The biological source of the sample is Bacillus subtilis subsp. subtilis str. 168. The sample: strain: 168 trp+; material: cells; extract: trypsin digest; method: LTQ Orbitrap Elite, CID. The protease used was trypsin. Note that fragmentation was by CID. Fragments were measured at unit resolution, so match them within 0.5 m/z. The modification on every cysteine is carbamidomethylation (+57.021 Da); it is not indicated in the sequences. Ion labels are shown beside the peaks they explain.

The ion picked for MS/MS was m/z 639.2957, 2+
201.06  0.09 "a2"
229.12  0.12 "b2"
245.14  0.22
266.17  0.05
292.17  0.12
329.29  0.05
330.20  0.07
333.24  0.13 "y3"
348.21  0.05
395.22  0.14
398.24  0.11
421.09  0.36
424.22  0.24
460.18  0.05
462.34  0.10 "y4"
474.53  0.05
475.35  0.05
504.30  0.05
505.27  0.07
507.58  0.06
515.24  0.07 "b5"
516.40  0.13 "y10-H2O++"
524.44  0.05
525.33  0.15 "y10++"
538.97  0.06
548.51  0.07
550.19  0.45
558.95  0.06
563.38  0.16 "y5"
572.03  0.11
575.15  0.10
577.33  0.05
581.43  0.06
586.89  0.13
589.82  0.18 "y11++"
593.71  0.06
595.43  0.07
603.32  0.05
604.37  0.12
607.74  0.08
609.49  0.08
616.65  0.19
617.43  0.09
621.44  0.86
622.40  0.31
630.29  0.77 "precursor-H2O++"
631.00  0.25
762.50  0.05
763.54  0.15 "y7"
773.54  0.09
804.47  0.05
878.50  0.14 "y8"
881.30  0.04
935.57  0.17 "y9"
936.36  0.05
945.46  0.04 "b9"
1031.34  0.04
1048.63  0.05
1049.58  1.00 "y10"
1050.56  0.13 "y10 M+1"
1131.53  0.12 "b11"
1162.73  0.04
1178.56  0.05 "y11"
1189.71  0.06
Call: VENGN(+0.98)EATESVK (highly likely, 95%)
Mods: deamidation on N5
Chemical formula: C51H84N14O24
Precursor error: -1.1 ppm
Share of listed intensity explained: 40%
Bonds covered: 9 of 11
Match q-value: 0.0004
From protein: Glyoxal reductase (yvgN, O32210)
Residues: 27-38
Taxon: Bacillus subtilis